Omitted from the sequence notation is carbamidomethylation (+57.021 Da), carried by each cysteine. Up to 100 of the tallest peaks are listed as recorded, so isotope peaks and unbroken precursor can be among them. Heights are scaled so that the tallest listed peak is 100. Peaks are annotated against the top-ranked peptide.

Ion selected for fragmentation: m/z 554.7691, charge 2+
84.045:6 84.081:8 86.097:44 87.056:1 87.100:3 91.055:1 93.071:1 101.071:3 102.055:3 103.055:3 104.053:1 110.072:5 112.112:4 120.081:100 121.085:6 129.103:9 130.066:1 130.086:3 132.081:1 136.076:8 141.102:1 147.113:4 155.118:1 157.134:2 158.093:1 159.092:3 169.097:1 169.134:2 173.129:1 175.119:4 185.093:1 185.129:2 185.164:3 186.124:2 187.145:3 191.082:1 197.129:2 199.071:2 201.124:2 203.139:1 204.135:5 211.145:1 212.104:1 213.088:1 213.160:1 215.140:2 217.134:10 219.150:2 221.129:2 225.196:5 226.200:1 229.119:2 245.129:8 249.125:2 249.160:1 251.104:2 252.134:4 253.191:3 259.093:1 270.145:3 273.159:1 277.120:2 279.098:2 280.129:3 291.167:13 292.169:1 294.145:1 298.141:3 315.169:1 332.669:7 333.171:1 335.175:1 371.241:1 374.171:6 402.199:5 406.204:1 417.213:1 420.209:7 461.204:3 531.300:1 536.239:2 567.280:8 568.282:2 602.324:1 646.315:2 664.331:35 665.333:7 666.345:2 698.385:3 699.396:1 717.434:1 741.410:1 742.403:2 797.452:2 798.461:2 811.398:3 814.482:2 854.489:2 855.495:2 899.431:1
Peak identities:
mz,ion
84.045,a1+
84.081,K-NH3 immonium
101.071,Q immonium
102.055,E immonium
120.081,F immonium
121.085,F immonium isotope
129.103,y1-H2O+
130.086,y1-NH3+
147.113,y1+
186.124,y2-H2O+
199.071,b2+
204.135,y2+
217.134,int. FP-CO
245.129,int. FP
249.125,int. FE-CO
270.145,a3+
273.159,y3-H2O+
277.120,int. FE
280.129,b3-H2O+
291.167,y3+
292.169,y3+ isotope
298.141,b3+
332.669,y6++
333.171,y6++ isotope
374.171,int. PFE
402.199,y4-H2O+
406.204,y7++
420.209,y4+
461.204,int. PFES
567.280,y5+
568.282,y5+ isotope
646.315,y6-H2O+
664.331,y6+
665.333,y6+ isotope
811.398,y7+
Peptide candidates:
1) [Gln->pyro-Glu]-QSVFPFESGK (prob. 0.99)
Chemical formula: C52H73N11O16
Precursor mass error: -0.0 ppm
Bond coverage: 8 of 9
Organism: Homo sapiens
Precursor neutral mass: 1107.524 Da

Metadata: The sample material stems from Homo sapiens. Conditions of this sample: material: colon mucosa biopsy (sigmoid); clinical group: healthy control; method: nanoLC C18, Q Exactive Plus, positive DDA, label-free. Enzyme: trypsin. Fragmentation was done with HCD.